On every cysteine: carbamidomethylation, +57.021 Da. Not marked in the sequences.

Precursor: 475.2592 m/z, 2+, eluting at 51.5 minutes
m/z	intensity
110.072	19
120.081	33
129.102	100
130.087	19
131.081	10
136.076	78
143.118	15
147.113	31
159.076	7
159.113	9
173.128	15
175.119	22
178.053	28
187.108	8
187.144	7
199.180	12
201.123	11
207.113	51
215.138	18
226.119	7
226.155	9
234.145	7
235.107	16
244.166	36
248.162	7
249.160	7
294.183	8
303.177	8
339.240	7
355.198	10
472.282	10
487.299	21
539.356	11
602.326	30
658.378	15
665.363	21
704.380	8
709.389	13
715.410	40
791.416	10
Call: AYLDQALR
How sure: 0.98
Share of listed intensity explained: 32% | Bonds covered: 4 of 7 | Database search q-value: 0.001 | Protein: Fe2OG dioxygenase domain-containing protein (GEV33_007829, A0A8J6HIH3) | Residues: 215-222 | Species: Tenebrio molitor | Observed mass: 948.504 Da | Stretches of unproven order: A1-Y2, Q5-L7
Fragment ions: 136.076 [imm Y] | 175.119 [y1] | 207.113 [a2] | 235.107 [b2] | 487.299 [y4] | 602.326 [y5] | 715.410 [y6]

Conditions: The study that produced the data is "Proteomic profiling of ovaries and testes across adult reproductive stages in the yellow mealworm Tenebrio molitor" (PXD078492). In terms of species, the sample is from Tenebrio molitor. Sample details: material: ovary; time: 1 days post-eclosion. Digestion was done with trypsin. Recorded with HCD fragmentation (instrument: Q Exactive HF).